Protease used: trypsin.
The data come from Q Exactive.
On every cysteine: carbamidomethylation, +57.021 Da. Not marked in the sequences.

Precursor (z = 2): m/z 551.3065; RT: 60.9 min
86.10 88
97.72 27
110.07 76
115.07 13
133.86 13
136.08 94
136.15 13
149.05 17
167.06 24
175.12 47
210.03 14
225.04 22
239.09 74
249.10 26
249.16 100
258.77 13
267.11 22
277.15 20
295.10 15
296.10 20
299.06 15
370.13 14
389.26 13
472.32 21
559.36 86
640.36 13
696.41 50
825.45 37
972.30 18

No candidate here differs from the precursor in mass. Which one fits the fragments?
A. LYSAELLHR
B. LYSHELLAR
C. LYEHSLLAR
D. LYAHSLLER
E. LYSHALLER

LYEHSLLAR, choice C. How many b and y ions does each candidate match? 3 for A, 4 for B, 6 for C, 3 for D and 3 for E.

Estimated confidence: confident
Peak assignments:
| m/z | ion |
|---|---|
| 249.16 | a2+ |
| 136.08 | Imm-Y |
| 86.10 | Imm-L/I |
| 559.36 | y5+ |
| 110.07 | Imm-H |
| 696.41 | y6+ |
| 175.12 | y1+ |
| 825.45 | y7+ |
| 249.10 | int(EH-H2O) |
| 267.11 | int(EH) |
| 472.32 | y4+ |
| 277.15 | b2+ |